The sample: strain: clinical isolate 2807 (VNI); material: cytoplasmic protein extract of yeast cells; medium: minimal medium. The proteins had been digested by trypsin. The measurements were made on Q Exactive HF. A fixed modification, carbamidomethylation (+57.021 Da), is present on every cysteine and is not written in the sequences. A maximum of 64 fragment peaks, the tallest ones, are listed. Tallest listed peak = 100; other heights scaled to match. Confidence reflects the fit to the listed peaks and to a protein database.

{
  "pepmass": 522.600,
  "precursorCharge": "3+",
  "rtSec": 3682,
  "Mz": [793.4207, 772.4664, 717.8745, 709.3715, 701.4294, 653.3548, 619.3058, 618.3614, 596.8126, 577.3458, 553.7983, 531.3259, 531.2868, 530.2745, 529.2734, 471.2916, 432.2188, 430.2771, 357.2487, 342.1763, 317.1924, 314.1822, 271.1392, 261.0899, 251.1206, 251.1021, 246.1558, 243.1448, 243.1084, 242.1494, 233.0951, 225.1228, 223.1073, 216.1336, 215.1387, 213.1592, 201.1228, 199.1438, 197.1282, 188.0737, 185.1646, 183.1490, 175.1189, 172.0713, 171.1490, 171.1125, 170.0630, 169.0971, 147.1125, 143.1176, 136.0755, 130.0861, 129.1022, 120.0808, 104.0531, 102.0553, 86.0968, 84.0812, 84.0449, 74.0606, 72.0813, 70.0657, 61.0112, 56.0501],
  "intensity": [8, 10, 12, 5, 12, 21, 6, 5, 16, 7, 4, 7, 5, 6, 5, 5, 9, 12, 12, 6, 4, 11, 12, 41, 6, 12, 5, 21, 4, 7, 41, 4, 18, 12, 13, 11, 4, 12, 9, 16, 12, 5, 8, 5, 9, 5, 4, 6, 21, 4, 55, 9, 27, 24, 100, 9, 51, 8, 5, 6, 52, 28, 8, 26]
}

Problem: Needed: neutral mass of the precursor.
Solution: Neutral mass = 3 × (m/z − 1.00728) = 1564.778 Da.

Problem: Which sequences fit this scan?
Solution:
1. MEISKEETFNPIK, confident, 99%

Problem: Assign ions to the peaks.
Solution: {"104.0531": "immonium M", "86.0968": "immonium L/I", "261.0899": "b(2)", "233.0951": "a(2)", "70.0657": "immonium P", "129.1022": "y(1)-H2O", "120.0808": "immonium F", "147.1125": "y(1)", "653.3548": "y(11)^2", "596.8126": "y(10)^2", "717.8745": "y(12)^2", "357.2487": "y(3)", "216.1336": "int SK", "102.0553": "immonium E", "130.0861": "y(1)-NH3", "84.0812": "immonium K-NH3", "74.0606": "y(1)^2", "84.0449": "immonium E-H2O", "618.3614": "y(5)", "471.2916": "y(4)", "201.1228": "int IS"}